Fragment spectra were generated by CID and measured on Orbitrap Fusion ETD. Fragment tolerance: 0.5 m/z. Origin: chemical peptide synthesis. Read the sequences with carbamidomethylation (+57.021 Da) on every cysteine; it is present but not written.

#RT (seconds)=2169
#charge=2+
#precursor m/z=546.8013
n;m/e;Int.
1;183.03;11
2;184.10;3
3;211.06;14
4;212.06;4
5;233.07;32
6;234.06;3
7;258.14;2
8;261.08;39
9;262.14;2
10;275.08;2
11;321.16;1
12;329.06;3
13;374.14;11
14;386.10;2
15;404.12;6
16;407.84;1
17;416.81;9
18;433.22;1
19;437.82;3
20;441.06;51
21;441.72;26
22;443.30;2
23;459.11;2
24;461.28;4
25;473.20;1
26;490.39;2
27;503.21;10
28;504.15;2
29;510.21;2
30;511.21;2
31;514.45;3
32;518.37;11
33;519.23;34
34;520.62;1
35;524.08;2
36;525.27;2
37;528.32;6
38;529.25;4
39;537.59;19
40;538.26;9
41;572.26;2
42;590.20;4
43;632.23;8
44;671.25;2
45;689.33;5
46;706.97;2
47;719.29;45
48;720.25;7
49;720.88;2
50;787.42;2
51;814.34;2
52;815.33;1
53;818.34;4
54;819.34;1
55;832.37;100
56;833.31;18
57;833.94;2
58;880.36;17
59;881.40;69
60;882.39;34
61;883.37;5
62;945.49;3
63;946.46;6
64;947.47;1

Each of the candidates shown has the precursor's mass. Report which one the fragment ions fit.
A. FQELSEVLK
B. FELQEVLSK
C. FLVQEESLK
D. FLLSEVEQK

FLLSEVEQK, listed as D.

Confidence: near certain, 99%
Peaks accounted for: 233.07 is a_2+; 261.08 is b_2+; 275.08 is y_2+; 374.14 is b_3+; 386.10 is y_3-H2O+; 404.12 is y_3+; 416.81 is y_7++; 461.28 is b_4+; 503.21 is y_4+; 504.15 is y_4+ isotope; 537.59 is p-H2O++; 590.20 is b_5+; 632.23 is y_5+; 671.25 is b_6-H2O+; 689.33 is b_6+; 719.29 is y_6+; 720.25 is y_6+ isotope; 814.34 is y_7-H2O+; 818.34 is b_7+; 819.34 is b_7+ isotope; 832.37 is y_7+; 833.31 is y_7+ isotope; 945.49 is y_8+; 946.46 is b_8+; 947.47 is b_8+ isotope